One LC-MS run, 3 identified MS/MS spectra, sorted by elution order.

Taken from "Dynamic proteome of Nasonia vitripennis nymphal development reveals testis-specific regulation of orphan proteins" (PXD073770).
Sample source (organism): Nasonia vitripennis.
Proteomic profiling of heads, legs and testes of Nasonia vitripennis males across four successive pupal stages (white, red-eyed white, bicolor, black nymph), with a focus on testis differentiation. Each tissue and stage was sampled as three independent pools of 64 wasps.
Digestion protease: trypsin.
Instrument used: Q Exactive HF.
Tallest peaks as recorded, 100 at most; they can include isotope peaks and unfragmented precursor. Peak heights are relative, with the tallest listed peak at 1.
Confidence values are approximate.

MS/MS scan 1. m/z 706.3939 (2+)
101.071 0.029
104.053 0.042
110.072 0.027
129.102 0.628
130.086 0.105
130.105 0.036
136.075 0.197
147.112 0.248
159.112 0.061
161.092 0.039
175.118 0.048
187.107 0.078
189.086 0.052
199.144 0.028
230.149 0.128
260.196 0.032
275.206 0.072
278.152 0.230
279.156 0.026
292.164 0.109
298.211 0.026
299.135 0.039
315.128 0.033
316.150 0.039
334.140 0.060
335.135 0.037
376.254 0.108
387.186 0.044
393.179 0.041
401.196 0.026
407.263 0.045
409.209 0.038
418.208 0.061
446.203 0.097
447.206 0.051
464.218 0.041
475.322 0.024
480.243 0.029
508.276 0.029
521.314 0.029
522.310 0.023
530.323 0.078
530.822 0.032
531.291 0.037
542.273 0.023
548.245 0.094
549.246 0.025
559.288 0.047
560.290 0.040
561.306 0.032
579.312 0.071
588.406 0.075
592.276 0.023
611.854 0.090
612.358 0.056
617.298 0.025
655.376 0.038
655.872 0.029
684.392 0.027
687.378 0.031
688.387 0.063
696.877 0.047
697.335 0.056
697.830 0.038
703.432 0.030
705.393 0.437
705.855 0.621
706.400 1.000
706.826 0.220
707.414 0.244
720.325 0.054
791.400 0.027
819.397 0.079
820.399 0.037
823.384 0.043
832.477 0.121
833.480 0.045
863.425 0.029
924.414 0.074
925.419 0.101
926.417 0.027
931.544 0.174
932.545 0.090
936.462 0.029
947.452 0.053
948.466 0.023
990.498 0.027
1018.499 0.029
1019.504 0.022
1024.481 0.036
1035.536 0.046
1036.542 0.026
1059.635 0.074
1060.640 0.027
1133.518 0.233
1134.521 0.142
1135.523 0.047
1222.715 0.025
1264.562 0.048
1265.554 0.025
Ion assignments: 147.112 (y1); 275.206 (y2); 376.254 (y3); 475.322 (y4); 588.406 (y5); 703.432 (y6); 832.477 (y7); 931.544 (y8); 1059.635 (y9); 530.323 (y9^2+); 611.854 (y10^2+); 655.376 (y11^2+); 189.086 (b2); 480.243 (b4); 579.312 (b5); 823.384 (b7); 936.462 (b8); 1035.536 (b9); 129.102 (y1-18); 130.086 (y1-17); 521.314 (y9-18^2+); 334.140 (b3-18); 561.306 (b5-18); 1018.499 (b9-17); 161.092 (a2); 136.075 (imm(Y)); 130.105 (y1-18 isotope); 530.822 (y9^2+ isotope); 612.358 (y10^2+ isotope); 655.872 (y11^2+ isotope); 833.480 (y7 isotope); 932.545 (y8 isotope); 1019.504 (b9-17 isotope); 1036.542 (b9 isotope); 1060.640 (y9 isotope)
What it could be:
* TSYKVEDLVTKK as its M+1 isotope | confident
Modified residues: none
Molecular formula: C63H107N15O21
Calculated mass: 1409.7766 Da

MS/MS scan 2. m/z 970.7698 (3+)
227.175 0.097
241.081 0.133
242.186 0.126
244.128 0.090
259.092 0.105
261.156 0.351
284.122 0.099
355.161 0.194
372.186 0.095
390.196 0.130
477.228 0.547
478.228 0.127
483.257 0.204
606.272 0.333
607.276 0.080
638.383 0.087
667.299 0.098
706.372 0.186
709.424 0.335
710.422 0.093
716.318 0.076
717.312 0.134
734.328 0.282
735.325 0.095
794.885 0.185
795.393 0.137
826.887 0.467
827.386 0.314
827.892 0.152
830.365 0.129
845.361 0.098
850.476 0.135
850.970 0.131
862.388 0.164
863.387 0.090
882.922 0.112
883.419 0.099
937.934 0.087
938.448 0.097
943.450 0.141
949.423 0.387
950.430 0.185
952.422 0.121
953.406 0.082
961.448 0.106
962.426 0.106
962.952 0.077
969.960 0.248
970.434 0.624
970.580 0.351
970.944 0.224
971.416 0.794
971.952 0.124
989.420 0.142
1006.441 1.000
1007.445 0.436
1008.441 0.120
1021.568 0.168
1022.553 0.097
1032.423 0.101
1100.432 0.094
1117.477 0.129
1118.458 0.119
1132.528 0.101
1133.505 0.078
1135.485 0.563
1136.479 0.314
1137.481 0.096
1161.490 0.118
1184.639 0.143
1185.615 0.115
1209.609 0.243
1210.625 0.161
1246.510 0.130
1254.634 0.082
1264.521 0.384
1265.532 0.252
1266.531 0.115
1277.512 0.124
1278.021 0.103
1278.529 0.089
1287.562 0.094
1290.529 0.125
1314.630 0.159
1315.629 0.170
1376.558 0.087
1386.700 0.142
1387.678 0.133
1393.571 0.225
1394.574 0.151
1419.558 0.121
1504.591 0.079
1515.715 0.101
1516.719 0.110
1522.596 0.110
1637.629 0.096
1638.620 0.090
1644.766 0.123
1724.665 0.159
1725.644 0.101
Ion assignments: 261.156 (y2); 390.196 (y3); 477.228 (y4); 606.272 (y5); 734.328 (y6); 862.388 (y7); 949.423 (y8); 1006.441 (y9); 1135.485 (y10); 1264.521 (y11); 1393.571 (y12); 1522.596 (y13); 1637.629 (y14); 1724.665 (y15); 1100.432 (y19^2+); 1277.512 (y23^2+); 227.175 (b2); 638.383 (b6); 709.424 (b7); 1021.568 (b10); 1184.639 (b11); 1386.700 (b13); 1515.715 (b14); 1644.766 (b15); 244.128 (y2-17); 372.186 (y3-18); 716.318 (y6-18); 717.312 (y6-17); 845.361 (y7-17); 989.420 (y9-17); 1117.477 (y10-18); 1118.458 (y10-17); 1246.510 (y11-18); 1376.558 (y12-17); 1504.591 (y13-18); 1254.634 (b12-17); 241.081 (internal EE-18); 242.186 (internal LK); 259.092 (internal EE); 284.122 (internal PGE); 355.161 (internal PGEA); 478.228 (y4 isotope); 607.276 (y5 isotope); 710.422 (b7 isotope); 735.325 (y6 isotope); 863.387 (y7 isotope); 950.430 (y8 isotope); 1007.445 (y9 isotope); 1008.441 (y9 2nd isotope); 1136.479 (y10 isotope); 1137.481 (y10 2nd isotope); 1265.532 (y11 isotope); 1266.531 (y11 2nd isotope); 1278.021 (y23^2+ isotope); 1278.529 (y23^2+ 2nd isotope); 1394.574 (y12 isotope); 1516.719 (b14 isotope); 1638.620 (y14 isotope)
What it could be:
* LLKPGEAPTNYSDEEEEGSQQESENK as its M+2 isotope | probable
* LLKPGEAPTN(deam)YSDEEEEGSQQESENK as its M+1 isotope | unlikely
Modified residues: none
Molecular formula: C120H186N32O52
Calculated mass: 2907.2894 Da
Protein: Cytochrome b5 heme-binding domain-containing protein (A0A7M7Q521)
Taxon: Nasonia vitripennis

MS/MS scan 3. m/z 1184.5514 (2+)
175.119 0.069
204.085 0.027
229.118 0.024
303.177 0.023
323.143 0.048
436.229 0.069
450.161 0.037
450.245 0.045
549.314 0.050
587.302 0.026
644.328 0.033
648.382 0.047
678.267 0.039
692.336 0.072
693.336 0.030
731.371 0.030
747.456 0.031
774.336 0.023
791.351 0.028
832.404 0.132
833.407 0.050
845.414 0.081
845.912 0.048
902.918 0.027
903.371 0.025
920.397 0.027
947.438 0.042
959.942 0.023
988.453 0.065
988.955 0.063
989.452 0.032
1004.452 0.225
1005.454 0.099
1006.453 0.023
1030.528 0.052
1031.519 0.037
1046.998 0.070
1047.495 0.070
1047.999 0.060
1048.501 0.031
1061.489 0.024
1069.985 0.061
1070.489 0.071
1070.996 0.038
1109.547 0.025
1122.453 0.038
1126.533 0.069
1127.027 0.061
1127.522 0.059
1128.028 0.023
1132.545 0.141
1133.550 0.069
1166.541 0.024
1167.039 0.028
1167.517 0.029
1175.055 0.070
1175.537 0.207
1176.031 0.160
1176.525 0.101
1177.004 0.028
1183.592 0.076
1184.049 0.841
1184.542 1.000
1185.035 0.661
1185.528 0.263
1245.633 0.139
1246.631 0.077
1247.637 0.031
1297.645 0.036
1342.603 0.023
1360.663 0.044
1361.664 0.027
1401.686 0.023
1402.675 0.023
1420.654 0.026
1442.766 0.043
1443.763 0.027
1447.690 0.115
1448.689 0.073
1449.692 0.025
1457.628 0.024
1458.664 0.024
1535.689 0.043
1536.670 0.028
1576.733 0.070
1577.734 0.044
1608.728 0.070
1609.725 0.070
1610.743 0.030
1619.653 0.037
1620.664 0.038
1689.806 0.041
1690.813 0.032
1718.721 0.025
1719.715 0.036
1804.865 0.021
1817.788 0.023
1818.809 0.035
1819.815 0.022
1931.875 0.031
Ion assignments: 175.119 (y1); 303.177 (y2); 450.245 (y3); 587.302 (y4); 644.328 (y5); 731.371 (y6); 832.404 (y7); 947.438 (y8); 1004.452 (y9); 1132.545 (y10); 1245.633 (y11); 1360.663 (y12); 1447.690 (y13); 1576.733 (y14); 1689.806 (y15); 845.414 (y15^2+); 1804.865 (y16); 902.918 (y16^2+); 959.942 (y17^2+); 988.453 (y18^2+); 1069.985 (y19^2+); 1126.533 (y20^2+); 229.118 (b2); 678.267 (b6); 791.351 (b7); 920.397 (b8); 1122.453 (b10); 1420.654 (b13); 1535.689 (b14); 1061.489 (y19-17^2+); 774.336 (b7-17); 903.371 (b8-17); 1402.675 (b13-18); 1175.055 (parent-18^2+); 1175.537 (parent-17^2+); 1184.049 (parent^2+); 450.161 (internal YGND); 833.407 (y7 isotope); 845.912 (y15^2+ isotope); 988.955 (y18^2+ isotope); 989.452 (y18^2+ 2nd isotope); 1005.454 (y9 isotope); 1006.453 (y9 2nd isotope); 1070.489 (y19^2+ isotope); 1070.996 (y19^2+ 2nd isotope); 1127.027 (y20^2+ isotope); 1127.522 (y20^2+ 2nd isotope); 1128.028 (y20^2+ 3rd isotope); 1133.550 (y10 isotope); 1176.031 (parent-17^2+ isotope); 1176.525 (parent-17^2+ 2nd isotope); 1184.542 (parent^2+ isotope); 1185.035 (parent^2+ 2nd isotope); 1185.528 (parent^2+ 3rd isotope); 1246.631 (y11 isotope); 1247.637 (y11 2nd isotope); 1361.664 (y12 isotope); 1448.689 (y13 isotope); 1449.692 (y13 2nd isotope); 1577.734 (y14 isotope); 1690.813 (y15 isotope)
What it could be:
* DLYGNDLESDIKGDTSGHFQR as its M+1 isotope | confident
Modified residues: none
Molecular formula: C100H151N29O38
Calculated mass: 2366.0775 Da
Protein: Annexin (100113566, A0A7M7ITC4)
Taxon: Nasonia vitripennis